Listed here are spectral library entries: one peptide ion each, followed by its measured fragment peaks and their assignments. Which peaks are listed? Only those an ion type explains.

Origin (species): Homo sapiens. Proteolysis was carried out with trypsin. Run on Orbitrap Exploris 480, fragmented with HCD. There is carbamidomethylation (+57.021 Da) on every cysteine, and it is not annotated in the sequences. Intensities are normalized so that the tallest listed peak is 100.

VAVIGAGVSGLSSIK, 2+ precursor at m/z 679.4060
(129.102,14) y(1)-H2O
(130.087,4) y(1)-NH3
(143.117,22) a(2)
(147.113,11) y(1)
(171.112,81) b(2)
(242.150,6) int IGA
(270.181,62) b(3)
(299.173,9) int IGAG
(341.219,7) int AVIG
(434.259,9) y(4)
(604.363,10) y(6)
(691.399,30) y(7)
(790.473,6) y(8)
(847.485,41) y(9)
(918.527,26) y(10)
(957.529,5) y(11)-H2O
(975.545,100) y(11)
(1088.631,38) y(12)
(1187.705,7) y(13)
Reliability: near certain, 99%

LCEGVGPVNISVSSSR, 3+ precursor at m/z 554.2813
(158.093,6) y(1)-NH3
(175.119,23) y(1)
(274.119,18) b(2)
(311.171,11) int PVN
(332.159,6) y(3)-NH3
(347.101,5) int CEG
(349.183,6) y(3)
(368.194,10) int GPVN
(403.164,5) b(3)
(436.215,41) y(4)
(460.189,7) b(4)
(535.281,43) y(5)
(559.256,9) b(5)
(588.281,9) a(6)
(598.266,8) b(6)-H2O
(616.275,29) b(6)
(622.314,100) y(6)
(735.397,19) y(7)
(794.383,17) b(8)-H2O
(812.399,10) b(8)
(831.433,6) y(8)-H2O
(849.439,31) y(8)
(898.444,7) a(9)
(926.440,11) b(9)
(948.507,6) y(9)
Reliability: near certain, 99%

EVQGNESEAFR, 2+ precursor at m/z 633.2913
(172.072,4) int GN
(175.119,23) y(1)
(186.088,5) int QG
(201.124,59) a(2)
(211.108,19) b(2)-H2O
(228.134,7) int VQ
(229.119,10) b(2)
(244.094,6) int NE
(322.190,11) y(2)
(339.167,15) b(3)-H2O
(393.223,21) y(3)
(510.228,35) b(5)-H2O
(522.264,19) y(4)
(609.299,45) y(5)
(720.333,10) y(6)-H2O
(738.341,20) y(6)
(835.352,5) y(7)-NH3
(852.375,21) y(7)
(891.407,4) y(8)-H2O
(892.387,9) y(8)-NH3
(909.404,100) y(8)
(1019.455,7) y(9)-H2O
(1020.440,23) y(9)-NH3
(1037.467,37) y(9)
Reliability: near certain, 99%

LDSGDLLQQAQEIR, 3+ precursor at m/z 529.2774
(175.118,57) y(1)
(201.123,48) a(2)
(227.175,25) int LL
(229.119,30) b(2)
(257.125,11) int QQ
(260.087,37) int DSG
(288.202,57) y(2)
(345.178,13) a(4)
(355.164,20) b(4)-H2O
(373.171,20) b(4)
(375.115,25) int DSGD
(417.245,27) y(3)
(427.729,17) y(7)-H2O^2
(470.185,24) b(5)-H2O
(488.197,41) b(5)
(545.304,73) y(4)
(573.290,15) a(6)
(583.272,19) b(6)-H2O
(601.282,42) b(6)
(616.340,100) y(5)
(714.366,15) b(7)
(727.375,32) y(6)-NH3
(744.396,98) y(6)
(855.430,34) y(7)-NH3
(872.454,57) y(7)
(985.550,15) y(8)
Reliability: near certain, 99%

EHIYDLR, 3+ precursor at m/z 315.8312
(110.072,6) immonium H
(112.087,2) immonium R-NH3
(136.076,100) immonium Y
(144.606,1) y(2)^2
(158.093,6) y(1)-NH3
(175.119,37) y(1)
(193.605,2) y(3)-NH3^2
(223.154,2) int HI-CO
(249.098,65) b(2)-H2O
(251.150,2) int HI
(267.109,32) b(2)
(271.177,4) y(2)-NH3
(288.203,54) y(2)
(362.182,15) b(3)-H2O
(380.193,24) b(3)
(385.220,16) y(3)-H2O
(403.230,29) y(3)
(525.244,2) b(4)-H2O
(548.282,2) y(4)-H2O
(566.290,2) y(4)
Reliability: near certain, 98%